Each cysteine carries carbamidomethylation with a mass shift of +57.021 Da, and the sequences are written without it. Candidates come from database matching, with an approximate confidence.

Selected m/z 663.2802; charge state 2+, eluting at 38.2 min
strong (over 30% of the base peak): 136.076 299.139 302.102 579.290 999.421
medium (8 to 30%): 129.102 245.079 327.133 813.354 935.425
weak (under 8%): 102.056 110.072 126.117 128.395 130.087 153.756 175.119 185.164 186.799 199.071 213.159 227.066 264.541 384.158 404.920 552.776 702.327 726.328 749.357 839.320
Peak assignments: [(102.056, "E immonium"), (136.076, "Y immonium"), (175.119, "y1"), (299.139, "a2"), (327.133, "b2"), (384.158, "b3"), (579.290, "y5"), (726.328, "y6"), (749.357, "y7-CH4SO"), (813.354, "y7"), (935.425, "y9-CH4SO"), (999.421, "y9")]
Peptide: YYGESM(ox)PYGSR (99%)
PTMs: oxidation on M6 | Molecular formula: C58H80N14O20S | Theoretical neutral mass: 1324.5394 Da | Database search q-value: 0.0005 | Order not shown by the fragments: P7-S10

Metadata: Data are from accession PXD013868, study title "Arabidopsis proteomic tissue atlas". Material from Arabidopsis thaliana was analysed. Proteins were proteolysed with trypsin. Peptides were fragmented with HCD and the spectra were recorded on Q Exactive HF.